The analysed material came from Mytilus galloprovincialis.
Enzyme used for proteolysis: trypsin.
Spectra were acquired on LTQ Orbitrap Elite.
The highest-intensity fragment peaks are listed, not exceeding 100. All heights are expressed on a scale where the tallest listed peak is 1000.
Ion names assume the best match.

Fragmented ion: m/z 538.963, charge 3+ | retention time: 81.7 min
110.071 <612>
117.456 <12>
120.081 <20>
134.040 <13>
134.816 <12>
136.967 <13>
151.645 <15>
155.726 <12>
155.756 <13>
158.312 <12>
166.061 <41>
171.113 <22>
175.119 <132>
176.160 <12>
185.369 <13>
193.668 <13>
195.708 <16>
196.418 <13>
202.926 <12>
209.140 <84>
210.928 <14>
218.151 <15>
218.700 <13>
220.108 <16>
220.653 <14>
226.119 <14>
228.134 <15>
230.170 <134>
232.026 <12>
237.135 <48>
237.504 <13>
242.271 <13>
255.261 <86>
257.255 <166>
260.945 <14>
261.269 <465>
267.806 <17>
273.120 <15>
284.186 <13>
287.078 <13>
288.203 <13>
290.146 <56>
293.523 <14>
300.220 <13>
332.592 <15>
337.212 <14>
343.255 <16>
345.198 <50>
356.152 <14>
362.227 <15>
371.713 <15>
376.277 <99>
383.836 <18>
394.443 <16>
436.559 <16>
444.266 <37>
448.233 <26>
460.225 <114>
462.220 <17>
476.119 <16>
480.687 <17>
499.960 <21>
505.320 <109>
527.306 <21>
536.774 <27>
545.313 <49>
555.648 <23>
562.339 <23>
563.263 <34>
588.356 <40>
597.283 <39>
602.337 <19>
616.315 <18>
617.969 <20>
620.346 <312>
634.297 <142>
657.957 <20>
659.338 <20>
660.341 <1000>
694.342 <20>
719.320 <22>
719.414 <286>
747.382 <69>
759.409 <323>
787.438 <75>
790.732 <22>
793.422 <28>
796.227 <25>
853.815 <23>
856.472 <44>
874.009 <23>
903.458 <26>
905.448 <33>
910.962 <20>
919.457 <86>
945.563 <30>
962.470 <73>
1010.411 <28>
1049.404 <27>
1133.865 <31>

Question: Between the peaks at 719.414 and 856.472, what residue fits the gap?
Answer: The gap is 137.058, which matches histidine (H), residue mass 137.059.

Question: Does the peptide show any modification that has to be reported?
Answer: Yes: a TMT 6/10/11-plex tag on the N-terminus and a TMT 6/10/11-plex tag on K10.

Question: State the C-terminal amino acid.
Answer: Lysine [K].

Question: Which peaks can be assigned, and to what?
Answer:
376.277	y(1)
505.320	y(2)
620.346	y(3)
719.414	y(4)
856.472	y(5)
345.198	b(1)
444.266	b(2)
545.313	b(3)
660.341	b(4)
759.409	b(5)
602.337	y(3)-H2O
527.306	b(3)-H2O
209.140	int(VH-CO)
237.135	int(VH)
110.071	imm H
230.170	tag ion

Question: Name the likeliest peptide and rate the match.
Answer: (tmt)-DVTDVHVDEK(tmt) (prob. 99%)

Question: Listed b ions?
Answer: b1, b2, b3, b4 and b5.

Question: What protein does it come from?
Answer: Uncharacterized protein (MGAL_10B026695, A0A8B6EWP1), residues 212 to 221.